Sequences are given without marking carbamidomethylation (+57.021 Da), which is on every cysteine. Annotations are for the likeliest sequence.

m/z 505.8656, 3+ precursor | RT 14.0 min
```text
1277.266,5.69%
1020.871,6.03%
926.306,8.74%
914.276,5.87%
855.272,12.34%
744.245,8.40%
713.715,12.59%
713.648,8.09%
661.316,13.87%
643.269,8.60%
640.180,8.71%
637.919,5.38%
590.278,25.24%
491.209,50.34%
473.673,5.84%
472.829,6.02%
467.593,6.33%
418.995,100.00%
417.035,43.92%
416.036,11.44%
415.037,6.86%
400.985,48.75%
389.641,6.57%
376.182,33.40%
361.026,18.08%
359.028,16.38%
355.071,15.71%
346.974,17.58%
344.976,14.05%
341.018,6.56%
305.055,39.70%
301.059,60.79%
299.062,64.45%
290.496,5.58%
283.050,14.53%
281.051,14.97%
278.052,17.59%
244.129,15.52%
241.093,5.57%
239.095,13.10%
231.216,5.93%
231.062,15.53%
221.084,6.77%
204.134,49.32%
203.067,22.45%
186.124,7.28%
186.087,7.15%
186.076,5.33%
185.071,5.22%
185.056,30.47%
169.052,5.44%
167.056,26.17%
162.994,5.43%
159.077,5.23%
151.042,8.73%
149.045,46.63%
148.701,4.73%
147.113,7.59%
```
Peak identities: 147.113 (y1 +K) | 204.134 (y2 +G) | 376.182 (y4 +GD) | 491.209 (y5 +D) | 590.278 (y6 +V) | 661.316 (y7 +A) | 643.269 (y13 2+) | 231.062 (b2 +DD) | 640.180 (b6) | 855.272 (b8 +SQ) | 926.306 (b9 +A) | 186.124 (y2-H2O) | 203.067 (a2)
Top candidate: DDGQSDSQAVDGDGK, carrying a sodium ion in place of a proton (+21.982 Da) at an undetermined site
Assignment confidence: good
Lower-ranked matches: none

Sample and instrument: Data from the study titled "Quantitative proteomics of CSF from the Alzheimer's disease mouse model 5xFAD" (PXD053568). Biological source: Mus musculus. Conditions of this sample: material: cerebrospinal fluid. The proteins had been digested by trypsin. Instrument used: Q Exactive HF. Fragmentation used: HCD.